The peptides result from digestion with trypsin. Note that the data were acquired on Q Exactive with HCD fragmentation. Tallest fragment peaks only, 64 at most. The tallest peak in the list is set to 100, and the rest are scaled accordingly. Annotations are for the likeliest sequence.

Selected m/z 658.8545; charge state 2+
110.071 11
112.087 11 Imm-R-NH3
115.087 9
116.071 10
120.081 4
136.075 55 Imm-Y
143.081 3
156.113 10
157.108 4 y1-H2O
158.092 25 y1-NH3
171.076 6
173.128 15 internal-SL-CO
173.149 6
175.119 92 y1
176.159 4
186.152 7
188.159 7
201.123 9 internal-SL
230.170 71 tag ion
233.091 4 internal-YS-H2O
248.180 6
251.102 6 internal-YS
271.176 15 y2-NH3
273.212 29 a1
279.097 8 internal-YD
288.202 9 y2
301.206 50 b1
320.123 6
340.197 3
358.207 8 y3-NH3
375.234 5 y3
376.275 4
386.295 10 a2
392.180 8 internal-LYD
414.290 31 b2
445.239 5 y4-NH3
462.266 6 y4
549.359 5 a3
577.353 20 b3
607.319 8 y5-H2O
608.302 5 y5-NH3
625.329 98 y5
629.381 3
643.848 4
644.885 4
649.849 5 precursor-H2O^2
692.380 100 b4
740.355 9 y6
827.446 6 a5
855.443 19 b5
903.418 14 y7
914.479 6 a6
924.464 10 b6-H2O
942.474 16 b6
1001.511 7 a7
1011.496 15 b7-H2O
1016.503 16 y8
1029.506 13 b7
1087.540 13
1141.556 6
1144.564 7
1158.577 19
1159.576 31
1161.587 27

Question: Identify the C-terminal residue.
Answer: R, arginine.

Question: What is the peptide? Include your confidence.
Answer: [TMT6plex]-ALYDYSSLR 99%

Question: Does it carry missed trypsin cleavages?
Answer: Missed sites: 0.

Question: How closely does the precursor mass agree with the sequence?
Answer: Theory gives m/z 658.8560; the error is then -2.3 ppm.

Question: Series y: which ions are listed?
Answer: y1, y2, y3, y4, y5, y6, y7 and y8.

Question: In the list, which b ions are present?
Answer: b1, b2, b3, b4, b5, b6 and b7.